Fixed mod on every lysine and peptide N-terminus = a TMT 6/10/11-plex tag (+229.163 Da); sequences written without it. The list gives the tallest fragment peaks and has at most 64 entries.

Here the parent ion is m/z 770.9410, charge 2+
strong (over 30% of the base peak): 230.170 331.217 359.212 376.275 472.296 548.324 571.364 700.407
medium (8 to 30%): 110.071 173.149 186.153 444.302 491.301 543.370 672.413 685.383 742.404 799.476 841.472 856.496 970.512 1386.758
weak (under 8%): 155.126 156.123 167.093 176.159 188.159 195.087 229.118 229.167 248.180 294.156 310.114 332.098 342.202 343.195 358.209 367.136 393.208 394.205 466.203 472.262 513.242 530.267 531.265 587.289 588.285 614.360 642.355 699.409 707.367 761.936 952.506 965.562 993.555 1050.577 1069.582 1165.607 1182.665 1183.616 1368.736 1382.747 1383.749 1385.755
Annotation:
- imm. H, 110.071
- internal GH-CO, 167.093
- internal GH, 195.087
- internal VE, 229.118
- cleaved tag, 230.170
- internal VGH, 294.156
- internal HGD, 310.114
- a1, 331.217
- internal LVE, 342.202
- b1, 359.212
- internal GHGD, 367.136
- y1, 376.275
- a2, 444.302
- b2, 472.296
- y2, 491.301
- a3, 543.370
- y3, 548.324
- b3, 571.364
- a4, 672.413
- y4, 685.383
- b4, 700.407
- y5, 742.404
- precursor-H2O(2+), 761.936
- b5, 799.476
- y6, 841.472
- b6, 856.496
- y7-H2O, 952.506
- a7, 965.562
- y7, 970.512
- b7, 993.555
- b8, 1050.577
- y8, 1069.582
- b9, 1165.607
- y9, 1182.665
First choice: ELVEVGHGDK (prob. 99%)
Modified residues: only the fixed ones; Intensity explained: 85%; Observed mass: 1539.867 Da

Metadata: The origin of the sample is Lathyrus oleraceus subsp. oleraceus. enzyme=trypsin. Acquisition: HCD on Q Exactive.